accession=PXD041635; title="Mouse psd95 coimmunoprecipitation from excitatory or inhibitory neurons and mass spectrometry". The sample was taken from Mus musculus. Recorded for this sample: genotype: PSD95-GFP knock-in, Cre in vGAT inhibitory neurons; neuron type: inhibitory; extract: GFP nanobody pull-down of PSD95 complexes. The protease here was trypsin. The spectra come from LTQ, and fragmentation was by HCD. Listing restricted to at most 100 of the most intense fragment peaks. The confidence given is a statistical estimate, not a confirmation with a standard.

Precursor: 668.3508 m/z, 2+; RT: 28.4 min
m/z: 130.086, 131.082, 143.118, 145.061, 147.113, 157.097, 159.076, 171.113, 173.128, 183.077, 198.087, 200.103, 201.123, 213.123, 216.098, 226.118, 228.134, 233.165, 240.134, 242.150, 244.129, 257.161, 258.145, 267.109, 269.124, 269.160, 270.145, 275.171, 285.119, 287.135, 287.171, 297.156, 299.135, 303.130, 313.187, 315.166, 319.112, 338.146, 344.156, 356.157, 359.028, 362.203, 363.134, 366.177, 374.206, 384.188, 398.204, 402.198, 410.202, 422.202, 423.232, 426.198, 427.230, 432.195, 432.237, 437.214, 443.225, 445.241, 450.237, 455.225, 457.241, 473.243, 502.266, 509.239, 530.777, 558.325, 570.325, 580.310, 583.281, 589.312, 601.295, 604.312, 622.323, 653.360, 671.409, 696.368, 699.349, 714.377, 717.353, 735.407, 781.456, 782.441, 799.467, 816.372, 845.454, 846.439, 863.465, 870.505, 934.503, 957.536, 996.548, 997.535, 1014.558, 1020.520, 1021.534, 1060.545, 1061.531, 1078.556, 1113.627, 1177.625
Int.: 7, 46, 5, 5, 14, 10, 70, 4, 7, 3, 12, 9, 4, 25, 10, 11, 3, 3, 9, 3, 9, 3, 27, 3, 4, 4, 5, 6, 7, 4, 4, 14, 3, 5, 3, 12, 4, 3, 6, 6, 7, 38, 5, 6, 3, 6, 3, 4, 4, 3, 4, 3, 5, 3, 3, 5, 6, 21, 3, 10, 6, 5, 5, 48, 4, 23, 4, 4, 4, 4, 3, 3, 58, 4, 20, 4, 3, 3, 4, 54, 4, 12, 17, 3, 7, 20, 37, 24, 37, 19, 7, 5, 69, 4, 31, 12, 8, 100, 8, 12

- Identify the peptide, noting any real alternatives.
  - SAVGSAQLLM(+15.99)SQK (confident)

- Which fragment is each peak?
  147.113	y1
275.171	y2
362.203	y3
509.239	y4
622.323	y5
735.407	y6
863.465	y7
432.237	y7^2
934.503	y8
1021.534	y9
1078.556	y10
1177.625	y11
589.312	y11^2
159.076	b2
258.145	b3
315.166	b4
402.198	b5
601.295	b7
714.377	b8
1061.531	b11
130.086	y1-17
257.161	y2-18
445.241	y4-64
558.325	y5-64
604.312	y5-18
671.409	y6-64
799.467	y7-64
845.454	y7-18
846.439	y7-17
423.232	y7-18^2
870.505	y8-64
957.536	y9-64
502.266	y9-18^2
1014.558	y10-64
1060.545	y10-18
530.777	y10-18^2
1113.627	y11-64
580.310	y11-18^2
240.134	b3-18
297.156	b4-18
384.188	b5-18
455.225	b6-18
583.281	b7-18
696.368	b8-18
997.535	b11-64
131.082	a2
287.171	a4
374.206	a5
143.118	internal-AV-28
145.061	internal-GS
157.097	internal-VG
171.113	internal-AV
198.087	internal-SQ-18
200.103	internal-AQ
216.098	internal-SQ
226.118	internal-VGS-18
228.134	internal-AVG
242.150	internal-QL
244.129	internal-VGS
269.124	internal-SAQ-18
287.135	internal-SAQ
313.187	internal-AQL
344.156	internal-GSAQ
363.134	internal-M(+15.99)SQ

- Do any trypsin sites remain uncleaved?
  The peptide contains none.

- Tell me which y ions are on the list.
  y1, y2, y3, y4, y5, y6, y7, y8, y9, y10 and y11.

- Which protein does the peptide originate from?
  Disks large-associated protein 2 (Dlgap2, Q8BJ42), residues 912 to 924 (shared; other genes: 1).